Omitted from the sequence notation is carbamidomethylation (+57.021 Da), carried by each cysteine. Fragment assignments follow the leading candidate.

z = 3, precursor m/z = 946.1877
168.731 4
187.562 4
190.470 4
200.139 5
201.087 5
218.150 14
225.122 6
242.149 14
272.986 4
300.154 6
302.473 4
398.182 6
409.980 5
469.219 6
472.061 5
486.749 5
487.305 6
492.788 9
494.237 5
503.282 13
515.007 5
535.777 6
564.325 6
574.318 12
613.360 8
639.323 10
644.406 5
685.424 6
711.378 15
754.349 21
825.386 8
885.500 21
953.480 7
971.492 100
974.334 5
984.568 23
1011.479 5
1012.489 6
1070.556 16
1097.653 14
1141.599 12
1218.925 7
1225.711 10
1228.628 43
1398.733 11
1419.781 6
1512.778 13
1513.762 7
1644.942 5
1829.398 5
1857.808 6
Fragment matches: 218.150 = y2, 503.282 = y5, 574.318 = y6, 711.378 = y7, 971.492 = y9, 1070.556 = y10, 1141.599 = y11, 1228.628 = y12, 1398.733 = y14, 1512.778 = y15, 685.424 = b6, 885.500 = b8, 984.568 = b9, 492.788 = b9++, 1097.653 = b10, 1225.711 = b11, 613.360 = b11++, 200.139 = y2-H2O, 953.480 = y9-H2O, 201.087 = internal-AE, 242.149 = internal-LQ, 300.154 = internal-AEV, 398.182 = internal-PYH, 469.219 = internal-PYHA, 639.323 = internal-PYHAGL
Proposed peptide: KKVESIAEVLQVNGISAVPYHAGLDAK
Confidence: confident, 99%
Modified residues: none | Molecular formula: C127H210N34O39 | Calculated mass: 2835.5494 Da | Error: -2.9 ppm | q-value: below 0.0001 | Protein: DNA helicase RecQ (Fjoh_0281, A5FNA4) | Residues: 246-272 | Organism: Flavobacterium johnsoniae

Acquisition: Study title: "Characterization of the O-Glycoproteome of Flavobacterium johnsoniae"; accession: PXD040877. The sample was sourced from Flavobacterium johnsoniae UW101. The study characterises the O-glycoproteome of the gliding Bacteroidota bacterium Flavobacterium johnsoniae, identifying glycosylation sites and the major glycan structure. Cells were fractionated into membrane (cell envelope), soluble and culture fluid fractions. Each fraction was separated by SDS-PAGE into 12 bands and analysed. The sample: strain: UW101; extract: SDS-PAGE gel bands, trypsin digest. Digestion of the proteins employed trypsin. Source instrument: Orbitrap Fusion Lumos.